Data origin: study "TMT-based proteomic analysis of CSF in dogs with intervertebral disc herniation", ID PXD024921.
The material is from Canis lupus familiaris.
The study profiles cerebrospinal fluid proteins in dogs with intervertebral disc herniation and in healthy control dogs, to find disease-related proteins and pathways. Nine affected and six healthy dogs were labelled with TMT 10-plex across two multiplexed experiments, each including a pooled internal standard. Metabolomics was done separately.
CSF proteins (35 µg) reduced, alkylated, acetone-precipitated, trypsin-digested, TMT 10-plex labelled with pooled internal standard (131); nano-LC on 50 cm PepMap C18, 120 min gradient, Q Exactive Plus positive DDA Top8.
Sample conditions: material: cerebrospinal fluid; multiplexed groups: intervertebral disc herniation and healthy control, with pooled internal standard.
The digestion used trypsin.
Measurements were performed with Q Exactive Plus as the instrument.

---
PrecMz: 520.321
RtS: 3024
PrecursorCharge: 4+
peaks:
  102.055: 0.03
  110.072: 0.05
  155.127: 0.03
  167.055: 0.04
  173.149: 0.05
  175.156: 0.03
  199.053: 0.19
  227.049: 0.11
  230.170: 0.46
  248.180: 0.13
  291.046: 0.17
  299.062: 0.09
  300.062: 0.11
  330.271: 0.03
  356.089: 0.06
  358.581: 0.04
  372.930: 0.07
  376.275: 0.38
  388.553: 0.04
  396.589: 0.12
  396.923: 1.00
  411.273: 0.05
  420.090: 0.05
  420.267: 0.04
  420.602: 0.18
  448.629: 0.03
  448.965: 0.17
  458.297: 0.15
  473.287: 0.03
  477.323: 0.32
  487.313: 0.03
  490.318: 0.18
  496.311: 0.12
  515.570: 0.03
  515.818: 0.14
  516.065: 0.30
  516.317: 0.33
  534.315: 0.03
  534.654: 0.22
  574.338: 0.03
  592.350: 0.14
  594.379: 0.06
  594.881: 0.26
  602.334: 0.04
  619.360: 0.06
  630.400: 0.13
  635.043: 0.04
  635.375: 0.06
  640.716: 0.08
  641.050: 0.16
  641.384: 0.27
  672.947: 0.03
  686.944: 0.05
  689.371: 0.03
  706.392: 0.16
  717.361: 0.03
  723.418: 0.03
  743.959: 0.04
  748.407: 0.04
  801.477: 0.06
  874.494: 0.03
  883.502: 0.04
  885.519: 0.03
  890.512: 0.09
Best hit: (tmt)-K(tmt)K(tmt)EDALNDTK(tmt)
Estimated probability: 0.99
Modified residues: a TMT 6/10/11-plex tag on the N-terminus, a TMT 6/10/11-plex tag on K1, a TMT 6/10/11-plex tag on K2 and a TMT 6/10/11-plex tag on K10
Elemental formula: C80[13C]16H164N18[15N]4O27
Calculated mass: 2077.2554 Da
Matched intensity: 62%
Bond coverage: 7 of 9
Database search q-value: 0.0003
From protein: Clusterin (CLU, P25473)
Organism: Canis lupus
Order taken from the database: K1-E3
Interpreted peaks:
- y1+, 376.275
- y2+, 477.323
- y3+, 592.350
- y4+, 706.392
- y6+, 890.512
- b3+++, 358.581
- b4++, 594.881
- b4+++, 396.923
- b5++, 630.400
- b5+++, 420.602
- b6++, 686.944
- b6+++, 458.297
- b7++, 743.959
- b7+++, 496.311
- b8++, 801.477
- b8+++, 534.654
- y3-H2O+, 574.338
- y4-NH3+, 689.371
- prec-H2O++++, 515.818
- prec-NH3++++, 516.065
- int. K(tmt)ED, 602.334
- imm(E), 102.055
- intact tag, 230.170
- prec-NH3++++ 13C, 516.317